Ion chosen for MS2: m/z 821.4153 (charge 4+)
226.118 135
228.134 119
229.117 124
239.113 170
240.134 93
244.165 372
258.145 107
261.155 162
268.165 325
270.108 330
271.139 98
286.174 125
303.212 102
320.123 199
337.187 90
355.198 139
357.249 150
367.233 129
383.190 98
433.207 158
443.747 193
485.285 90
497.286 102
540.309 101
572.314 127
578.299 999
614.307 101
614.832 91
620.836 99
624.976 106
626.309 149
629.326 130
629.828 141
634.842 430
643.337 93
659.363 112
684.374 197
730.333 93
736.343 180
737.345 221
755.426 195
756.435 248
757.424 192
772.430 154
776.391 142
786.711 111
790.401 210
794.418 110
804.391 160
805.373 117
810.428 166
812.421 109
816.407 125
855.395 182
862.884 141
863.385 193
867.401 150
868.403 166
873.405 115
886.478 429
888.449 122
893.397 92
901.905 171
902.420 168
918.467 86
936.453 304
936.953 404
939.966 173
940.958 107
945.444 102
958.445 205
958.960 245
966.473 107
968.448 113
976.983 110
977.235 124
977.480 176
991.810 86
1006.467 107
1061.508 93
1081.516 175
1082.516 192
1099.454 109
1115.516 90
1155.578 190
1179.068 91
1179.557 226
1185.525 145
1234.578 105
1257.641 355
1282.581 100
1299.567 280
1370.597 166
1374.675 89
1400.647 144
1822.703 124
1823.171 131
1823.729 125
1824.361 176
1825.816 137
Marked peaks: 261.155 = y2 +NK | 497.286 = y4 +HV | 855.395 = y7 +NDE | 1082.516 = y9 +NL | 1185.525 = y10 +C | 1299.567 = y11 +N | 1370.597 = y12 +A | 873.405 = y15++ +FDL | 901.905 = y16++ +G | 958.445 = y17++ +L | 239.113 = b2 +TH | 659.363 = b6 | 886.478 = b8 +LN | 443.747 = b8++ | 1155.578 = b11 +PGD | 578.299 = b11++ | 634.842 = b12++ +L | 684.374 = b13++ +V | 893.397 = y16-NH3++ | 270.108 = internal PGD | 320.123 = internal GFD | 383.190 = internal PGDL | 433.207 = internal LGFD
First choice: THLGHLLNPGDLVLGFDLANCNLNDEHVNK
Confidence in the match: almost certain
Also possible: nothing close
Precursor error: +2.1 ppm
Cleavages seen: 15 of 29
Species: Homo sapiens
Precursor neutral mass: 3281.632 Da

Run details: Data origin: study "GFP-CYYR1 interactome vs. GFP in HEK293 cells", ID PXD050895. The sample is from Homo sapiens. Peptides were produced with trypsin as the protease. Mass spectrometer: Q Exactive HF-X. Fragmentation method: HCD.